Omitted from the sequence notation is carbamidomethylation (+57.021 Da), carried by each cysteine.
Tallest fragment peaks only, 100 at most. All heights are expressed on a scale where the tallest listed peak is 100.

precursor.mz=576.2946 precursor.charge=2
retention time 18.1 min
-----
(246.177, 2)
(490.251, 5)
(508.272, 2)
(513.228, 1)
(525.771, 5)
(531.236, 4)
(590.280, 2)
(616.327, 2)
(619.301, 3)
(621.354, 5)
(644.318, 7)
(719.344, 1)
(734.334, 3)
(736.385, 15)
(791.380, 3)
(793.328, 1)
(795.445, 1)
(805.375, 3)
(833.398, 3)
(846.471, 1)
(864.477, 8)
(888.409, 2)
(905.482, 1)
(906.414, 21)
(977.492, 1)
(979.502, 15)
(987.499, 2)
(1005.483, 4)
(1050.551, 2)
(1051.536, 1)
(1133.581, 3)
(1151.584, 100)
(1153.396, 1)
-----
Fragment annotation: 246.18 y2 | 490.25 y8^2 | 508.27 y4 | 513.23 b5-H2O | 525.77 y9^2 | 531.24 b5 | 616.33 a6 | 621.35 y5 | 644.32 b6 | 719.34 y6-NH3 | 736.39 y6 | 791.38 b7 | 846.47 y7-H2O | 864.48 y7 | 888.41 b8-H2O | 906.41 b8 | 979.50 y8 | 1005.48 b9 | 1050.55 y9 | 1151.58 p
Best hit: TADKDIFDVK 99%
PTMs: none | Elemental formula: C51H82N12O18 | Calculated monoisotopic mass: 1150.5870 Da | Explained intensity: 89% | Backbone bonds with an ion: 9 of 9 | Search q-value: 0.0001 | Source protein: PH domain-containing protein (PDIGIT_LOCUS9744, A0A9W4UIK5) | Species: Periconia digitata

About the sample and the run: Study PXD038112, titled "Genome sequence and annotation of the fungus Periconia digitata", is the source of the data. The origin of the sample is Periconia digitata. Sample details: strain: Y3 (CNCM I-4278); material: mycelium. enzyme=trypsin. Spectrometer: timsTOF Pro.